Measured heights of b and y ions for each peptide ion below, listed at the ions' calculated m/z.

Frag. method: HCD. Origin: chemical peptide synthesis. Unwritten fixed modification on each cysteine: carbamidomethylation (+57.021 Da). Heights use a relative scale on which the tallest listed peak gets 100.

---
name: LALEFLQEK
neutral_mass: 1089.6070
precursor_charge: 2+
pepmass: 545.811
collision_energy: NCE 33
MZ: [147.113, 185.128, 298.213, 397.208, 453.750, 793.409, 906.493]
rel: [10, 100, 60, 3, 1, 55, 41]
assignment: ["y1", "b2", "b3", "y6++", "y7++", "y6", "y7"]

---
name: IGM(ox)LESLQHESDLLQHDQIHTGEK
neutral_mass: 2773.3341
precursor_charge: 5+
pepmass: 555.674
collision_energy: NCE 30
MZ: [147.113, 171.113, 318.148, 333.177, 434.225, 464.230, 532.760, 571.283, 596.789, 629.638, 653.331, 678.809, 710.019, 739.029, 782.044, 810.902, 812.426, 819.738, 875.424, 927.453, 943.953, 1064.512]
rel: [32, 27, 33, 20, 30, 10, 73, 28, 11, 48, 11, 34, 9, 100, 74, 24, 13, 95, 13, 28, 26, 14]
assignment: ["y1", "b2", "b3", "y3", "y4", "y8++", "y9++", "y5", "y10++", "y16+++", "y11++", "b12++", "y18+++", "y19+++", "y20+++", "y14++", "y7", "y21+++", "y15++", "y8", "y16++", "y9"]

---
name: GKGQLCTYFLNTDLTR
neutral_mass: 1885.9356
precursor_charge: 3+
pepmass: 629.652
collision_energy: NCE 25
MZ: [175.119, 186.124, 276.167, 303.166, 360.188, 371.204, 389.251, 416.730, 454.718, 484.288, 490.264, 504.278, 528.253, 571.796, 584.795, 605.325, 641.816, 644.318, 692.340, 702.335, 719.368, 745.366, 749.853, 832.452, 908.429, 979.521, 1055.498, 1142.584, 1168.582, 1282.625]
rel: [2, 7, 2, 1, 5, 1, 8, 7, 8, 8, 8, 24, 15, 4, 9, 37, 4, 7, 5, 24, 100, 16, 2, 49, 33, 33, 41, 2, 10, 1]
assignment: ["y1", "b2", "y2", "y5++", "y6++", "b4", "y3", "y7++", "b8++", "b5", "y8++", "y4", "b9++", "y9++", "b10++", "y5", "b11++", "b6", "b12++", "y11++", "y6", "b7", "b13++", "y7", "b8", "y8", "b9", "y9", "b10", "b11"]

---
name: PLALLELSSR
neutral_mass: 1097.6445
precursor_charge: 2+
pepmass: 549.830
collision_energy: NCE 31
MZ: [175.119, 211.144, 282.181, 395.265, 462.267, 501.303, 591.310, 704.394, 817.478, 888.515, 1001.599]
rel: [34, 70, 69, 21, 23, 35, 45, 64, 41, 100, 26]
assignment: ["y1", "b2", "b3", "b4", "y4", "y9++", "y5", "y6", "y7", "y8", "y9"]